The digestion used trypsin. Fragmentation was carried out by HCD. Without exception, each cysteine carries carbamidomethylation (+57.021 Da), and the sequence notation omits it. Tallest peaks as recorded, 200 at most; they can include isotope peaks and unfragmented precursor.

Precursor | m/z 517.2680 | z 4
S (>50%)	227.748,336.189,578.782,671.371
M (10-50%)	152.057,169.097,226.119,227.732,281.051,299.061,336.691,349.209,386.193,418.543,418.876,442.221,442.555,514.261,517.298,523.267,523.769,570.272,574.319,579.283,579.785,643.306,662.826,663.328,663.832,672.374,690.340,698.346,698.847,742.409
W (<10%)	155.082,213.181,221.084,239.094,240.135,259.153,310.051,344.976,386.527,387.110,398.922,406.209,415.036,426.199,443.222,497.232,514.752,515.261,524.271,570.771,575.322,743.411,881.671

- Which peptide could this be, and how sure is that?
  KDAQAEKQEQPAAPGPATTK
P(correct): 99%
Lower-ranked matches: none found

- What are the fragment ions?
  {"671.37": "y7+", "578.78": "b10++", "336.19": "y7++", "579.28": "b10++ isotope", "336.69": "y7++ isotope", "662.83": "b12++", "574.32": "y6+", "698.35": "b13++", "672.37": "y7+ isotope", "663.33": "b12++ isotope", "742.41": "y8+", "442.22": "b12+++", "579.79": "b10++ 2nd isotope", "643.31": "b6+", "169.10": "int PA", "442.56": "b12+++ isotope", "570.27": "b10-NH3++", "698.85": "b13++ isotope", "386.19": "b10+++", "663.83": "b12++ 2nd isotope", "418.54": "b11+++", "514.26": "b5+", "226.12": "b2-H2O+", "418.88": "b11+++ isotope", "349.21": "y3+", "570.77": "b10-NH3++ isotope", "155.08": "int PG", "240.14": "int PAA", "743.41": "y8+ isotope", "515.26": "b5+ isotope", "259.15": "y5++", "497.23": "b5-NH3+", "386.53": "b10+++ isotope", "575.32": "y6+ isotope", "426.20": "b4-NH3+", "514.75": "b9++"}

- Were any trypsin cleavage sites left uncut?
  Yes; the enzyme missed 2, after K1 and K7.

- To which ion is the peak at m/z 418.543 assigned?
  m/z 418.543 corresponds to b11+++, i.e. the first 11 residues (KDAQAEKQEQP), charge 3+.

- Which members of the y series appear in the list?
  y3, y5, y6, y7 and y8.

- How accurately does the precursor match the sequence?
  -0.5 ppm, based on a calculated m/z of 517.2683.